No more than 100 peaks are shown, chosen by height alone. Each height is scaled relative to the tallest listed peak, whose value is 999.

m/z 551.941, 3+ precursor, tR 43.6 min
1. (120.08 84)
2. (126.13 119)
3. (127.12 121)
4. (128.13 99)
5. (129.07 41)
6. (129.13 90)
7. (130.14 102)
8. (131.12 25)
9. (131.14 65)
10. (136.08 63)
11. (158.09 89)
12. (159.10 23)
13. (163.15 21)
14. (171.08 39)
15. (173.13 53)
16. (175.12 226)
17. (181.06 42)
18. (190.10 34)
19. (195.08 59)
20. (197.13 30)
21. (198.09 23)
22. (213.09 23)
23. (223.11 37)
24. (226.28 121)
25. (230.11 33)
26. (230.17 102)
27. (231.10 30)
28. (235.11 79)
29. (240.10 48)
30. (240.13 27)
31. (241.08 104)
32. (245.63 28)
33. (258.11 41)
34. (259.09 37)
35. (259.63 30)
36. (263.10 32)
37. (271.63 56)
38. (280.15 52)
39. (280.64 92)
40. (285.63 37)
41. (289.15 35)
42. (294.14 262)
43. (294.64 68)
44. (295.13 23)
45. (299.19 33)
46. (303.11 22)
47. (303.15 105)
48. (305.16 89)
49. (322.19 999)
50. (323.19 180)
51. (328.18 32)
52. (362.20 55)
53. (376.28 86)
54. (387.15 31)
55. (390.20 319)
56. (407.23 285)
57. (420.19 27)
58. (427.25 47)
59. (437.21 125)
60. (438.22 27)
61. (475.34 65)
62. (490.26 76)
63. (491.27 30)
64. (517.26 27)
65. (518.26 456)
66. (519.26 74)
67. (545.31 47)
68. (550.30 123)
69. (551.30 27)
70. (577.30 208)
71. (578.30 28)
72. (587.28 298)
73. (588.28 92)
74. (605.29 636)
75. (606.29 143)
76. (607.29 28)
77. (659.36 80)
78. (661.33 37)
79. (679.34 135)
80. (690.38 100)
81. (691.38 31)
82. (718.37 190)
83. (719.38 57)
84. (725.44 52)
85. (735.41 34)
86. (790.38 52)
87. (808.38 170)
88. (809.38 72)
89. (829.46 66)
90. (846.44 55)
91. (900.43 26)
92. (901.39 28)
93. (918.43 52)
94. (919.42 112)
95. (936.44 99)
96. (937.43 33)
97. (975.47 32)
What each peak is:
* 175.12 = y1
* 322.19 = y2
* 437.21 = y3
* 550.30 = y4
* 679.34 = y5
* 808.38 = y6
* 936.44 = y7
* 390.20 = b1
* 518.26 = b2
* 605.29 = b3
* 718.37 = b4
* 846.44 = b5
* 975.47 = b6
* 158.09 = y1-NH3
* 305.16 = y2-NH3
* 420.19 = y3-NH3
* 661.33 = y5-H2O
* 790.38 = y6-H2O
* 918.43 = y7-H2O
* 919.42 = y7-NH3
* 587.28 = b3-H2O
* 362.20 = a1
* 490.26 = a2
* 577.30 = a3
* 690.38 = a4
* 230.11 = QE-CO internal
* 231.10 = EE-CO internal
* 235.11 = DF-CO internal
* 240.10 = QE-H2O internal
* 241.08 = EE-H2O internal
* 258.11 = QE internal
* 259.09 = EE internal
* 263.10 = DF internal
* 387.15 = QEE internal
* 120.08 = F immonium
* 230.17 = intact tag
* 126.13 = reporter
* 127.12 = reporter
* 128.13 = reporter
* 129.13 = reporter
* 130.14 = reporter
* 131.14 = reporter
* 159.10 = y1-NH3 iso1
* 323.19 = y2 iso1
* 438.22 = y3 iso1
* 491.27 = a2 iso1
* 519.26 = b2 iso1
* 551.30 = y4 iso1
* 578.30 = a3 iso1
* 606.29 = b3 iso1
* 691.38 = a4 iso1
* 719.38 = b4 iso1
* 809.38 = y6 iso1
Potential peptides:
* (tmt)-C(cam)QSLQEELDFR: 0.99
Chemical formula: C67[13C]4H113N18[15N]O24S
Calculated mass: 1652.8031 Da
From protein: Lamin-B2 (LMNB2, Q03252)
Organism: Homo sapiens
Neutral mass: 1652.801 Da
Order taken from the database: none

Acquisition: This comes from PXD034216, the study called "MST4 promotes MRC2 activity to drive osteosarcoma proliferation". The material is from Homo sapiens. The sample was digested using trypsin. Acquired on Orbitrap Fusion with HCD.